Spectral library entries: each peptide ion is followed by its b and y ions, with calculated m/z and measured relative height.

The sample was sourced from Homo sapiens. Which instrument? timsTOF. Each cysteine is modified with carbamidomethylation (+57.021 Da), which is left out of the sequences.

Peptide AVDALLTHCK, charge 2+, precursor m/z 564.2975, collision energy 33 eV
1) 286.140|28 b(3)
2) 307.143|33 y(2)
3) 357.177|31 b(4)
4) 444.202|45 y(3)
5) 470.261|17 b(5)
6) 545.250|56 y(4)
7) 583.345|5 b(6)
8) 658.334|100 y(5)
9) 684.393|7 b(7)
10) 771.418|51 y(6)
11) 842.455|25 y(7)
12) 957.482|60 y(8)
13) 981.482|8 b(9)
14) 1056.551|1 y(9)

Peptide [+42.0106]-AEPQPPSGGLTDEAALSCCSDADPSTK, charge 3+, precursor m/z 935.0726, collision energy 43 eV
1) 432.245|98 y(4)
2) 468.209|38 b(4)
3) 547.272|49 y(5)
4) 570.718|77 y(10)²⁺
5) 614.234|72 y(11)²⁺
6) 618.309|43 y(6)
7) 670.776|100 y(12)²⁺
8) 706.295|79 y(13)²⁺
9) 733.336|60 y(7)
10) 820.368|18 y(8)
11) 914.372|59 y(17)²⁺
12) 976.473|37 b(10)
13) 980.399|95 y(9)
14) 1077.521|9 b(11)
15) 1119.978|33 y(22)²⁺
16) 1140.430|49 y(10)
17) 1168.505|77 y(23)²⁺
18) 1227.462|34 y(11)
19) 1482.620|52 y(14)

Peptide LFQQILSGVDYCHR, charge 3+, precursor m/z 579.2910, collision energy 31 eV
1) 312.178|33 y(2)
2) 375.653|92 y(5)²⁺
3) 389.218|45 b(3)
4) 425.187|43 y(6)²⁺
5) 453.698|85 y(7)²⁺
6) 472.209|62 y(3)
7) 497.214|76 y(8)²⁺
8) 517.277|45 b(4)
9) 553.756|57 y(9)²⁺
10) 610.298|47 y(10)²⁺
11) 630.361|48 b(5)
12) 635.272|79 y(4)
13) 674.327|48 y(11)²⁺
14) 738.357|50 y(12)²⁺
15) 750.299|100 y(5)
16) 849.367|47 y(6)
17) 906.389|65 y(7)
18) 993.421|64 y(8)
19) 1106.505|54 y(9)
20) 1219.589|25 y(10)

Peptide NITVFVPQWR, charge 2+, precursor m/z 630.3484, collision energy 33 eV
1) 329.182|58 b(3)
2) 489.257|51 y(3)
3) 586.310|47 y(4)
4) 685.378|38 y(5)
5) 832.446|100 y(6)
6) 931.515|68 y(7)
7) 1032.562|41 y(8)

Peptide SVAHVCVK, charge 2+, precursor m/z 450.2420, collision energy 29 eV
1) 395.204|66 b(4)
2) 494.272|49 b(5)
3) 505.280|49 y(4)
4) 642.339|17 y(5)
5) 654.303|70 b(6)
6) 713.376|100 y(6)

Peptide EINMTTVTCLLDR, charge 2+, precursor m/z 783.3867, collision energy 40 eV
1) 243.134|56 b(2)
2) 357.177|100 b(3)
3) 403.230|37 y(3)
4) 488.217|32 b(4)
5) 516.314|82 y(4)
6) 676.345|41 y(5)
7) 777.392|55 y(6)
8) 876.461|47 y(7)
9) 977.508|39 y(8)
10) 1078.556|32 y(9)
11) 1209.597|45 y(10)
12) 1323.640|26 y(11)

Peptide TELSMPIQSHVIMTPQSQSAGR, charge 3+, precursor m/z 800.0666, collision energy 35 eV
1) 344.182|52 b(3)
2) 431.214|33 b(4)
3) 562.254|45 b(5)
4) 706.359|100 y(13)²⁺
5) 733.359|65 y(7)
6) 830.411|61 y(8)
7) 833.421|38 b(15)²⁺
8) 870.447|47 y(16)²⁺
9) 918.973|53 y(17)²⁺
10) 984.493|54 y(18)²⁺
11) 1028.009|48 y(19)²⁺
12) 1062.500|6 y(10)
13) 1084.551|30 y(20)²⁺
14) 1175.584|32 y(11)

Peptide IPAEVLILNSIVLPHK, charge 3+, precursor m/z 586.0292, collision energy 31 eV
1) 284.172|15 y(2)
2) 381.224|82 y(3)
3) 454.272|55 y(8)²⁺
4) 494.309|23 y(4)
5) 510.292|100 b(5)
6) 593.377|53 y(5)
7) 623.376|43 b(6)
8) 706.461|29 y(6)
9) 736.460|46 b(7)
10) 793.493|31 y(7)
11) 849.544|5 b(8)
12) 907.536|30 y(8)
13) 963.587|40 b(9)
14) 1020.620|25 y(9)

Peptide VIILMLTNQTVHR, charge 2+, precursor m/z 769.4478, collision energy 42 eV
1) 213.160|4 b(2)
2) 312.178|39 y(2)
3) 326.244|50 b(3)
4) 411.246|16 y(3)
5) 439.328|45 b(4)
6) 512.294|25 y(4)
7) 570.368|33 b(5)
8) 640.353|25 y(5)
9) 683.452|12 b(6)
10) 754.395|26 y(6)
11) 855.443|100 y(7)
12) 968.527|42 y(8)
13) 1099.568|36 y(9)
14) 1212.652|21 y(10)
15) 1325.736|30 y(11)

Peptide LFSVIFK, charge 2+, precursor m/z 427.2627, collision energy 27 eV
1) 261.160|39 b(2)
2) 294.181|50 y(2)
3) 407.265|66 y(3)
4) 447.260|49 b(4)
5) 506.334|40 y(4)
6) 593.366|100 y(5)
7) 740.434|78 y(6)

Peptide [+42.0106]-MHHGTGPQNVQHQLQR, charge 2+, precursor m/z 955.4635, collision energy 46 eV
1) 505.198|100 b(4)
2) 681.379|33 y(5)
3) 908.506|27 y(7)
4) 1101.489|12 b(10)
5) 1405.729|79 y(12)

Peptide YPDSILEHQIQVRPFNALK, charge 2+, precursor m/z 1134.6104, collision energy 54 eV
1) 261.123|74 b(2)
2) 576.266|100 b(5)
3) 592.345|42 y(5)
4) 689.350|53 b(6)
5) 689.398|25 y(6)
6) 818.393|58 b(7)
7) 955.452|36 b(8)
8) 1083.510|9 b(9)
9) 1185.710|22 y(10)